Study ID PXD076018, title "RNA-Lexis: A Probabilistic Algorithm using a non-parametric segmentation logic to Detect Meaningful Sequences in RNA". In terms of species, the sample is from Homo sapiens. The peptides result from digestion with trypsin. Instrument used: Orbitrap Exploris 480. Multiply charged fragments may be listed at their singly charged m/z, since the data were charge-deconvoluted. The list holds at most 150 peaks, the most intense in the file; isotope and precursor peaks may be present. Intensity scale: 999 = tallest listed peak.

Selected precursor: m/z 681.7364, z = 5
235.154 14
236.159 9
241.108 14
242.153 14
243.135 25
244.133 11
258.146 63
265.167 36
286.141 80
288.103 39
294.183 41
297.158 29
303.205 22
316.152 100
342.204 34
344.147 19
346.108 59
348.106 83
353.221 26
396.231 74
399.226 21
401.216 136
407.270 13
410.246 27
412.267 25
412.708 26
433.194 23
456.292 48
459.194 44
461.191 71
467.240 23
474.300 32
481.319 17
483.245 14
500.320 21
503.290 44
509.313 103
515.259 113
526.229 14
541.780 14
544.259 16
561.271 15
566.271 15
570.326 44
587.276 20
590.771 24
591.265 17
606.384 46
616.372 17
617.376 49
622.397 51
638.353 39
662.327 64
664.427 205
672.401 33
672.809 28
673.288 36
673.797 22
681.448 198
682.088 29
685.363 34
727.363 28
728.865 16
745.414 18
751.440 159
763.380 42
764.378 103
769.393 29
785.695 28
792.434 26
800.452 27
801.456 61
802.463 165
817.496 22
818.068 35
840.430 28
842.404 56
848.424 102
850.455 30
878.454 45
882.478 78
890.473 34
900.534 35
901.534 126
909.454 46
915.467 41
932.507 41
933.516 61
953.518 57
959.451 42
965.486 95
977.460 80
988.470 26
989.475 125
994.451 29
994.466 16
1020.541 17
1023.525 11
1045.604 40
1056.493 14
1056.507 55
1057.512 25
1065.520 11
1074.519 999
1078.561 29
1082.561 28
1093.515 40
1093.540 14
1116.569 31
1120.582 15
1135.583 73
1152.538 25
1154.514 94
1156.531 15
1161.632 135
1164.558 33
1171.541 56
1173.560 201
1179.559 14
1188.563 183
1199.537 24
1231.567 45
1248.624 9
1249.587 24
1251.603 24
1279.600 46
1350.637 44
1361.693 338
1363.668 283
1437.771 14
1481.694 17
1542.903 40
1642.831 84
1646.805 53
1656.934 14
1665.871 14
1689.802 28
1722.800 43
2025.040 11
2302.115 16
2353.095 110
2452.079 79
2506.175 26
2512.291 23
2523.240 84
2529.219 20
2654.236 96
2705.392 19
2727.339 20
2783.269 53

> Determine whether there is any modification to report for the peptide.
Nope.

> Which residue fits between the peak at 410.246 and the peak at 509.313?
Peak-to-peak difference 99.067; matches valine (V), residue mass 99.068.

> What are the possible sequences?
1. IPAGAVLEMAVGALHHDPEHWPSPETFNPER 99%

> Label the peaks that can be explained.
y3 = 401.216; y4 = 515.259; y5 = 662.327; y6 = 763.380; y8 = 989.475; y10 = 1173.560; y10^2 = 587.276; y14 = 1722.800; y20 = 2353.095; y21^3 = 818.068; y23 = 2654.236; y24 = 2783.269; y29^3 = 1065.520; b5 = 410.246; b6 = 509.313; b7 = 622.397; b8 = 751.440; b9 = 882.478; b10 = 953.518; b18^2 = 890.473; b20^2 = 1023.525; b21^2 = 1116.569; y10-NH3 = 1156.531; y22-NH3 = 2506.175; a6 = 481.319; internal-GAL = 242.153; internal-PAGA = 297.158; internal-VLE = 342.204

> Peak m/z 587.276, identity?
The signal at m/z 587.276 is annotated y10^2: the last 10 residues (PSPETFNPER), charge 2+.

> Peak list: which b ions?
b5, b6, b7, b8, b9, b10, b18, b20 and b21.

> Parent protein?
Thromboxane-A synthase (TBXAS1, P24557), residues 425 to 455.

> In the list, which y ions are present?
y3, y4, y5, y6, y8, y10, y14, y20, y21, y23, y24 and y29.